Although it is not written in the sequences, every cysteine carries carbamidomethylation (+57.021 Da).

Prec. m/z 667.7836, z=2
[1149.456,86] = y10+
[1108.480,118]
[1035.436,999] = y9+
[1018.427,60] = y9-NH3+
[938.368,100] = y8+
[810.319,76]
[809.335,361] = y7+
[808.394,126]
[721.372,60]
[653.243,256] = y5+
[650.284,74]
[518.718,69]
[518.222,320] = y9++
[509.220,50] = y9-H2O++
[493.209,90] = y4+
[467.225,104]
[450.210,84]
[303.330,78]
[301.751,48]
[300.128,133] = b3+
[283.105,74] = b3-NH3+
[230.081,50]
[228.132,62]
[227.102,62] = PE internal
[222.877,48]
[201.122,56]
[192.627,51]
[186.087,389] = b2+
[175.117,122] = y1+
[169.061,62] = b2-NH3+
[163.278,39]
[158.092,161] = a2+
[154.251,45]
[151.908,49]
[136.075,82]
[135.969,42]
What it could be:
1) NANPEGVCTCGR, high
PTMs: only the fixed ones
Monoisotopic mass: 1333.5503 Da
Error: +1.7 ppm
Matched intensity: 71%
Cleavages seen: 7 of 11
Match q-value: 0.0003
Observed mass: 1333.553 Da
Order not shown by the fragments: N1-A2, G6-V7, T9-G11

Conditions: The digest was prepared with trypsin. Fragmentation technique: HCD.